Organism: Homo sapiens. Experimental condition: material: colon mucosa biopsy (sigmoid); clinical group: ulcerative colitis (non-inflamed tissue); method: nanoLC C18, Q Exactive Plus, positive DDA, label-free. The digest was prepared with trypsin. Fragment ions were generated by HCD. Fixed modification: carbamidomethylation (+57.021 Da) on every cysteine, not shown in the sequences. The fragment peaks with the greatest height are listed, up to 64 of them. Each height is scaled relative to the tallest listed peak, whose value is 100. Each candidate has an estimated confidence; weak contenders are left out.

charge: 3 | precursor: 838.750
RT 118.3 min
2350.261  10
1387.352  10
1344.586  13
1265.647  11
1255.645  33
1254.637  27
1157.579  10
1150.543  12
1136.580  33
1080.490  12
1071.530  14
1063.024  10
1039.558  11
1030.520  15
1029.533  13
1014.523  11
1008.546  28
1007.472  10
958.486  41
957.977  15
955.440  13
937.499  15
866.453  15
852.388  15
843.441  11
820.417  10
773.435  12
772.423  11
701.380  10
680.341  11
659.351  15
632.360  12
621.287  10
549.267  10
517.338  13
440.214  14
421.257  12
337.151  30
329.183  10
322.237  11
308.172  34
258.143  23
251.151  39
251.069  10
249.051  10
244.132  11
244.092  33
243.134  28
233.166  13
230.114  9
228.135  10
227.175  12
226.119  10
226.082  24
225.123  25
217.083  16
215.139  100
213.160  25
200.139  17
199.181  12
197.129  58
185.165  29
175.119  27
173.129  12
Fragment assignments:
mz,ion
517.338,y4+
632.360,y5+ +D
866.453,y7+ +AY
937.499,y8+ +A
1008.546,y9+ +A
957.977,y16++
1014.523,y17++ +L
1071.530,y18++ +N
243.134,b2+ +EI
1063.024,b18++
258.143,y2-H2O+
308.172,y5-NH3++
225.123,b2-H2O+
215.139,a2+
329.183,NLT internal
958.486,y16++ iso1
Best match: EIENLTQQYEEKAAAYDKLEK with an M+1 precursor
Assignment confidence: 70%
Not ruled out: EIEN(+0.98)LTQQYEEKAAAYDKLEK (prob. 20%)
From protein: Myosin-11 (MYH11, P35749) | Position in protein: 1400-1420 | Species: Homo sapiens | Neutral mass: 2513.228 Da (M+1 peak)